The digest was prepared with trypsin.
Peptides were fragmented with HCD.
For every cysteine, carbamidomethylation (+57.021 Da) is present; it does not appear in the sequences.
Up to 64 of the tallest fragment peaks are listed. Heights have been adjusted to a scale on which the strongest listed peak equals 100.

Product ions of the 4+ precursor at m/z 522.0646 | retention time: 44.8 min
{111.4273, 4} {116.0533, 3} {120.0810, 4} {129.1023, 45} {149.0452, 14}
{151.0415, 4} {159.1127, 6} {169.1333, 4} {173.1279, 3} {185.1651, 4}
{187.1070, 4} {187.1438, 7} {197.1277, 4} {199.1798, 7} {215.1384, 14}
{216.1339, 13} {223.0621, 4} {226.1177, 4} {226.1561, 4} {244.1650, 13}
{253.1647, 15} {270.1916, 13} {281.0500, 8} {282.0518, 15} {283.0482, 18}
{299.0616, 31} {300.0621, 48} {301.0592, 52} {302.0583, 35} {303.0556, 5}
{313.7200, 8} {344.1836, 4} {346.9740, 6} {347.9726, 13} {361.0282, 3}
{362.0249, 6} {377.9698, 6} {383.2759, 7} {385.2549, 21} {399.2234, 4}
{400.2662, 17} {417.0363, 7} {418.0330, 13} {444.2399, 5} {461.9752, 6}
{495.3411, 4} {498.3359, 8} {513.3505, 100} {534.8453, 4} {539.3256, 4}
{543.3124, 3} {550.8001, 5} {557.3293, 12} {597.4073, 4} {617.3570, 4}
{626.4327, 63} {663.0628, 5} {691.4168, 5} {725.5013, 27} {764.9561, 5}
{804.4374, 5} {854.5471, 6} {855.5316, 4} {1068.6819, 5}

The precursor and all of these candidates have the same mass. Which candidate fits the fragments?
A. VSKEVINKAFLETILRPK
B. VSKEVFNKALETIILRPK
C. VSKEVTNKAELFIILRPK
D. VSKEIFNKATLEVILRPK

The answer is VSKEIFNKATLEVILRPK, option D.

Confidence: 99%
Explained peaks: 120.0810 = imm F, 129.1023 = y1-H2O+, 159.1127 = a2+, 187.1070 = b2+, 226.1561 = y2-H2O+, 244.1650 = y2+, 313.7200 = y5++, 344.1836 = b6-NH3++, 383.2759 = ILR internal, 400.2662 = y3+, 444.2399 = b4+, 495.3411 = y4-H2O+, 513.3505 = y4+, 534.8453 = y9++, 539.3256 = b5-H2O+, 550.8001 = b10-H2O++, 557.3293 = b5+, 626.4327 = y5+, 725.5013 = y6+, 764.9561 = y13++, 854.5471 = y7+, 1068.6819 = y9+